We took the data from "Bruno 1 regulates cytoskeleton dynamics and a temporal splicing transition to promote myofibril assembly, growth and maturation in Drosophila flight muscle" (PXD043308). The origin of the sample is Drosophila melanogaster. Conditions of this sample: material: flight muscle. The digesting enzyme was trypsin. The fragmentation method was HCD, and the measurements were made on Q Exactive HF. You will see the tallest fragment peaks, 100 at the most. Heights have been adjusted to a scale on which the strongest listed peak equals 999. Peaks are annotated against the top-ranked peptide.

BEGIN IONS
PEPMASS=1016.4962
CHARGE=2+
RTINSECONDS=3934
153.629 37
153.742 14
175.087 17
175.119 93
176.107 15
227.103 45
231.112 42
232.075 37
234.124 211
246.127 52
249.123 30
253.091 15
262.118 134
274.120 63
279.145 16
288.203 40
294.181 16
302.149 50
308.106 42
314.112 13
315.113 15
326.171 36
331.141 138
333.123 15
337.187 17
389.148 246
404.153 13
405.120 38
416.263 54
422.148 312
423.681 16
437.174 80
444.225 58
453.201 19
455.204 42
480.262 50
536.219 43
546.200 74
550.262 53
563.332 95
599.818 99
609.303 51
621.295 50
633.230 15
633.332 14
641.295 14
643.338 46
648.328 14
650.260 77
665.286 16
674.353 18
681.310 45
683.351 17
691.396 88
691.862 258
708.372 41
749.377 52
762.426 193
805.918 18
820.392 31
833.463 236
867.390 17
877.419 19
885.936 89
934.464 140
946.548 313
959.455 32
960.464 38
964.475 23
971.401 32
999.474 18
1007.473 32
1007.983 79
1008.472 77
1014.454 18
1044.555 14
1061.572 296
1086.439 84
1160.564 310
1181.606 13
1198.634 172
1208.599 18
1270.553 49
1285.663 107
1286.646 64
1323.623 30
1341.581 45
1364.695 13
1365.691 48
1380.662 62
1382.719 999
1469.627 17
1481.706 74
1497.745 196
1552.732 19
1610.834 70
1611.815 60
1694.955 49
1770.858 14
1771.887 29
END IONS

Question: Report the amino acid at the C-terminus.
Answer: R = arginine.

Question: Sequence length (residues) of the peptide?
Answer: Number of residues: 17.

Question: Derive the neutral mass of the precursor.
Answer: Neutral mass: 2030.978 Da; formula: (m/z − 1.00728) × 2.

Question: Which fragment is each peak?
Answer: 175.119: y1 +R | 288.203: y2 +I | 416.263: y3 +Q | 563.332: y4 +F | 691.396: y5 +Q | 762.426: y6 +A | 833.463: y7 +A | 946.548: y8 +L | 1061.572: y9 +D | 1198.634: y10 +H | 599.818: y10++ | 1285.663: y11 +S | 643.338: y11++ | 1382.719: y12 +P | 691.862: y12++ | 1497.745: y13 +D | 749.377: y13++ | 1610.834: y14 +L | 805.918: y14++ | 1770.858: y15 +C[Carbamidomethyl] | 885.936: y15++ | 262.118: b2 +NF | 422.148: b3 +C[Carbamidomethyl] | 650.260: b5 +LD | 971.401: b8 +PSH | 1086.439: b9 +D | 1270.553: b11 +LA | 1341.581: b12 +A | 1044.555: y9-NH3 | 1181.606: y10-NH3 | 1364.695: y12-H2O | 1365.691: y12-NH3 | 683.351: y12-NH3++ | 877.419: y15-NH3++ | 405.120: b3-NH3 | 633.230: b5-NH3 | 234.124: a2 | 1007.473: parent-H2O++ | 1007.983: parent-NH3++ | 246.127: int C[Carbamidomethyl]L-CO | 253.091: int HD | 274.120: int C[Carbamidomethyl]L | 308.106: int FC[Carbamidomethyl] | 326.171: int LDP | 389.148: int C[Carbamidomethyl]LD | 536.219: int FC[Carbamidomethyl]LD | 550.262: int PSHDL | 621.295: int PSHDLA

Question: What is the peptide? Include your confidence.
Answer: NFC[Carbamidomethyl]LDPSHDLAAQFQIR (confidence 0.90)

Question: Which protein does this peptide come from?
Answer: NADH dehydrogenase [ubiquinone] 1 alpha subcomplex subunit 10, mitochondrial (ND-42, P91929), residues 146 to 162.